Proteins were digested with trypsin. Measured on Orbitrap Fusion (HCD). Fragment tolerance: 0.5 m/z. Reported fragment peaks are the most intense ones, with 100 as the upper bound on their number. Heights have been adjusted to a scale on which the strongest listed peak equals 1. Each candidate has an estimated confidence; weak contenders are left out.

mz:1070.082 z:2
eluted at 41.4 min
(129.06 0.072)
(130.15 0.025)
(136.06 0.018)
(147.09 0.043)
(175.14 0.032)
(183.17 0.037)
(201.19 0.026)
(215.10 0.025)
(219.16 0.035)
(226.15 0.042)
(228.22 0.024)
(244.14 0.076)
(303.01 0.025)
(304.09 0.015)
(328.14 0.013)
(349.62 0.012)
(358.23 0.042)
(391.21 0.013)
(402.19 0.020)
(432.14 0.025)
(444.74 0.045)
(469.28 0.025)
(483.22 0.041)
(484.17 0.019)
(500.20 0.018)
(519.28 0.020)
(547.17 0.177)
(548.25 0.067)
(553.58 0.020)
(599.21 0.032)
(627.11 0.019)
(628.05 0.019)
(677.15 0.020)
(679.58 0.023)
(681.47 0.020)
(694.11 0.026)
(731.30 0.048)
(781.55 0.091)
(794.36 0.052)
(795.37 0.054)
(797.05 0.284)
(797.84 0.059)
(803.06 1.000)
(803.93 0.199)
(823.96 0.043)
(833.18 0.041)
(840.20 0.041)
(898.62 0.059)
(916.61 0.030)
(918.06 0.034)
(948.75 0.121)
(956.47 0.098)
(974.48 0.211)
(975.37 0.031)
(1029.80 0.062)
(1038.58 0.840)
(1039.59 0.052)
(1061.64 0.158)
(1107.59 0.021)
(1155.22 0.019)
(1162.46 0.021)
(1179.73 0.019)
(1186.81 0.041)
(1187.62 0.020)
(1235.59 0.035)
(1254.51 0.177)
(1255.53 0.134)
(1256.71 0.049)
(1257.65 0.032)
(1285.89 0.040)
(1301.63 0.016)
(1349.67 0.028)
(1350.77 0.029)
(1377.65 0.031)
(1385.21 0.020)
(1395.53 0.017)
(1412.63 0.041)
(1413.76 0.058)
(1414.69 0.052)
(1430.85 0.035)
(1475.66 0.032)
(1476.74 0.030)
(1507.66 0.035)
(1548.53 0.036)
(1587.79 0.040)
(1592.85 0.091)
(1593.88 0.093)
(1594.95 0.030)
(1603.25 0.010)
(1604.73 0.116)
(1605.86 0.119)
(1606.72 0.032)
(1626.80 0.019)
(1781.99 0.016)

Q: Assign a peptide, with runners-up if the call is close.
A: M(+15.99)VGKDPRSDIALIQIQNPK
Confidence in the match: 99%

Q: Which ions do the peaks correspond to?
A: 129.06 (y1-H2O), 147.09 (y1), 219.16 (a2), 226.15 (y2-H2O), 244.14 (y2), 358.23 (y3), 432.14 (b4), 469.28 (y4-NH3), 519.28 (a5), 547.17 (b5), 548.25 (b5 isotope), 599.21 (y5), 797.05 (y14^2+), 948.75 (b17^2+), 974.48 (a9), 1235.59 (y11-NH3), 1412.63 (b13), 1592.85 (y14), 1593.88 (y14 isotope), 1781.99 (b16)

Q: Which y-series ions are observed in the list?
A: y1, y2, y3, y5 and y14.